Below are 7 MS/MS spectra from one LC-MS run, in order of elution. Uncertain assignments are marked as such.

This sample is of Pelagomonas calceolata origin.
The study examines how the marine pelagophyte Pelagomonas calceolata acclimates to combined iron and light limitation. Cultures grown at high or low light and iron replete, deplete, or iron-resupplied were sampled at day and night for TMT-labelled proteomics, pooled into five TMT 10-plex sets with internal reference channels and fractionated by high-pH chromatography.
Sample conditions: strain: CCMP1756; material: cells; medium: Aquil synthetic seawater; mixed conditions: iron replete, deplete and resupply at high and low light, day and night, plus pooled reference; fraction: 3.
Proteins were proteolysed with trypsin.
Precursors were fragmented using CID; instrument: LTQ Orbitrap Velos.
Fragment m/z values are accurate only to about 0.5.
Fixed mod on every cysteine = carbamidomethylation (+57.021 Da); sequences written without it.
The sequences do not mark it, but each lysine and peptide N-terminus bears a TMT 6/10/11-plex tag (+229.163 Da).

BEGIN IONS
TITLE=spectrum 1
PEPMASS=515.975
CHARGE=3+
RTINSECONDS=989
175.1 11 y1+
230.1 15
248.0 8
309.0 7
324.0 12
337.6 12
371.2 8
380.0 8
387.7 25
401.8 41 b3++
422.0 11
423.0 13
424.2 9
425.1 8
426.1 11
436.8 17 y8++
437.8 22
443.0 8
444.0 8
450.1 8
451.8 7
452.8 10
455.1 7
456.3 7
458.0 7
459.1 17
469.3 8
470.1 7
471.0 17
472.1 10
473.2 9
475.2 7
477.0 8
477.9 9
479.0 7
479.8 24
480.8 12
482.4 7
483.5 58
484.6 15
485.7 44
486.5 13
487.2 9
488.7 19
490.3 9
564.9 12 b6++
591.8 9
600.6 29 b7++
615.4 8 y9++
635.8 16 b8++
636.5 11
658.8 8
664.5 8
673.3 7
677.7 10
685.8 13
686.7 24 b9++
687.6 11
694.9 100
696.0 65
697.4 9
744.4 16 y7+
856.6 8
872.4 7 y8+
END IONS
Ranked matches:
1. SKQPQTAATR (confidence 0.90)
Matched intensity: 18%; Bond coverage: 7 of 9; Protein match: J domain-containing protein (PCAL00307_LOCUS18906, A0A7S4ECA9); Species: Pelagomonas calceolata; Stretches of unproven order: P4-T6

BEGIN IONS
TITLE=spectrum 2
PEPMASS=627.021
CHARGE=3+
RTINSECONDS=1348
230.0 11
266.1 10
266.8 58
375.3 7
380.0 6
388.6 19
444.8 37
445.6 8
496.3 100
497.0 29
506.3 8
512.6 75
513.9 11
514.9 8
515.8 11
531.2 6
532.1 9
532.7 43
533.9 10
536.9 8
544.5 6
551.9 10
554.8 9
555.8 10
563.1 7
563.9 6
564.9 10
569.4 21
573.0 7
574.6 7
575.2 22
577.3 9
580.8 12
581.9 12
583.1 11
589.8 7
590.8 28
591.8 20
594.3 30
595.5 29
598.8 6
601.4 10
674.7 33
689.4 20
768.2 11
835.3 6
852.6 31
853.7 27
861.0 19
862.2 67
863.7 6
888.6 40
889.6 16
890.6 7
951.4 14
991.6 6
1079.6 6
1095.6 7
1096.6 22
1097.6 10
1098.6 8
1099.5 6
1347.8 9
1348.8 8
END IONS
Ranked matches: no peptide assigned

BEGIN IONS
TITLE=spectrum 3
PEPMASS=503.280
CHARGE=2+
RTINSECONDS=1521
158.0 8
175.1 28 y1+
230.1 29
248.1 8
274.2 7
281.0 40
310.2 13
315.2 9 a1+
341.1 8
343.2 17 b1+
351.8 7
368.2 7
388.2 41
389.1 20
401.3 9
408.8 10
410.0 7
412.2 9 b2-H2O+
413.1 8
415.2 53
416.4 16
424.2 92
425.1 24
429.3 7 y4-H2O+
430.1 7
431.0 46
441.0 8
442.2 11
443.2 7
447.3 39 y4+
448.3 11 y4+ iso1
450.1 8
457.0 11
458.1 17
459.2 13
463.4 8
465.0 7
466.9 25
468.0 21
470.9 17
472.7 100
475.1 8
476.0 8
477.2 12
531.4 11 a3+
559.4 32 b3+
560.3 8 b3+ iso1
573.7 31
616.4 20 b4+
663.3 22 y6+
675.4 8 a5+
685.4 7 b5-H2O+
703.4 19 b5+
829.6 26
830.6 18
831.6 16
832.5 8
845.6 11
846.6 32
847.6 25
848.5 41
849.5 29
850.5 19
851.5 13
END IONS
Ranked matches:
1. LSEGSQR (confidence 0.80)

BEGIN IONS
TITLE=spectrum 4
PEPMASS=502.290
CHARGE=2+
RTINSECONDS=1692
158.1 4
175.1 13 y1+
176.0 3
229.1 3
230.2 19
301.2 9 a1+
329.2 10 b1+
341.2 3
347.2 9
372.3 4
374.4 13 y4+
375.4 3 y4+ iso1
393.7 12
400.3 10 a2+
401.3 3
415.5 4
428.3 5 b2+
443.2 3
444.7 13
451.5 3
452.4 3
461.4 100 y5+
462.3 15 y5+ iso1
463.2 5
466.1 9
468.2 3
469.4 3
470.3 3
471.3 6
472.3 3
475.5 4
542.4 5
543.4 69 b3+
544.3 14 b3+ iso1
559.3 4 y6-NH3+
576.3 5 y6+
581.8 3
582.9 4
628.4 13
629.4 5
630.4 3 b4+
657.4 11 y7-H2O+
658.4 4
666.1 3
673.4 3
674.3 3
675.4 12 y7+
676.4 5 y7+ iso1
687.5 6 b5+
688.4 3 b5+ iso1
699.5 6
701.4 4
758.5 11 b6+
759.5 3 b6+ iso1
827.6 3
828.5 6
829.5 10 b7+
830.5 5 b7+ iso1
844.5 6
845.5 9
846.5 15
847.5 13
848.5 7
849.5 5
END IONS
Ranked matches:
1. VVDSGAAR (confidence 0.98)
Matched intensity: 59%; Bond coverage: 7 of 7; Protein match: RRM domain-containing protein (PCAL00307_LOCUS4060, A0A7S4E404); Species: Pelagomonas calceolata; Stretches of unproven order: none

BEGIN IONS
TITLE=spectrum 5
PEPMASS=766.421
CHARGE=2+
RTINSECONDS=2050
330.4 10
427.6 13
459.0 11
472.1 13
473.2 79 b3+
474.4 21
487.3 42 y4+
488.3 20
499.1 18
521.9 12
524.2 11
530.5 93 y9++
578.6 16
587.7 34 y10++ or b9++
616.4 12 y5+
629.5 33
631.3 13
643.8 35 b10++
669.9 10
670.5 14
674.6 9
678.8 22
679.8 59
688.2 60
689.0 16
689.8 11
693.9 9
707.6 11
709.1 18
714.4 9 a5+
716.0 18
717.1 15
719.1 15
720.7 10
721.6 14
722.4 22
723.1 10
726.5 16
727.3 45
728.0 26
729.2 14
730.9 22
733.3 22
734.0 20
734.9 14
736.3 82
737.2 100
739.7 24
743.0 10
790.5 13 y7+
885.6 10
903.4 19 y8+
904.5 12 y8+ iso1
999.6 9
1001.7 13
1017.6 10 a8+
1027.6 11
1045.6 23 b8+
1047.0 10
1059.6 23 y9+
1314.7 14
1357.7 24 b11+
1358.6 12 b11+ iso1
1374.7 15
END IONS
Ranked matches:
1. GADRLSSEQLAR (confidence 0.75)

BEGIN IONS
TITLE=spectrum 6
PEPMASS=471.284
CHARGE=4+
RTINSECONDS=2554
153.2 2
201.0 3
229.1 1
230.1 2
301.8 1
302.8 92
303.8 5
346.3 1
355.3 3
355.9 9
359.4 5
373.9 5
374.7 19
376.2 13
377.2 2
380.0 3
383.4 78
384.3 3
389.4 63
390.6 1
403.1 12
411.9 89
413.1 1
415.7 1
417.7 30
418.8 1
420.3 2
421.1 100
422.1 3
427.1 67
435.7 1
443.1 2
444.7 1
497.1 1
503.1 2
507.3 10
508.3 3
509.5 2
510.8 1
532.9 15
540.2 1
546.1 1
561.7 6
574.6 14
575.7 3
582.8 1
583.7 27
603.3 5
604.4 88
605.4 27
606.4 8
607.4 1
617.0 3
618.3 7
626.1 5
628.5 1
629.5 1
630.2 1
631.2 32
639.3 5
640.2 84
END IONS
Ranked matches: unassigned

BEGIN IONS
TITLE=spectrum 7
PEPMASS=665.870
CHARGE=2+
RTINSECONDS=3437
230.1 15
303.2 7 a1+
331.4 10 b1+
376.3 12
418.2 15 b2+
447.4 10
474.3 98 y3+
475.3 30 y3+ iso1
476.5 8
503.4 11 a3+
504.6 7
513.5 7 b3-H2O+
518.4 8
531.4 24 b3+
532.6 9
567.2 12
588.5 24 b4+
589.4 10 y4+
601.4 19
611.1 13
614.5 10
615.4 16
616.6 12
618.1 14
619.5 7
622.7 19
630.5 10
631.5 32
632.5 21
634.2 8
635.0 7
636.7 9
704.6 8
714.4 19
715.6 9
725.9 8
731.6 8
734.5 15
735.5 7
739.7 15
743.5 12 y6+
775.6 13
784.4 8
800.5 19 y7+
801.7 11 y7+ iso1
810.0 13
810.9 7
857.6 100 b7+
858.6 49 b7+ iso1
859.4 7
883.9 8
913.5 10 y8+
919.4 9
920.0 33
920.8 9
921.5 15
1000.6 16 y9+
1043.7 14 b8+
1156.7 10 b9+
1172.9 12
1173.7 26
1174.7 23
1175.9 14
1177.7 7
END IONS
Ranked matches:
1. TSLGPGDWLR (confidence 0.99)
Matched intensity: 46%; Bond coverage: 8 of 9; Stretches of unproven order: P5-G6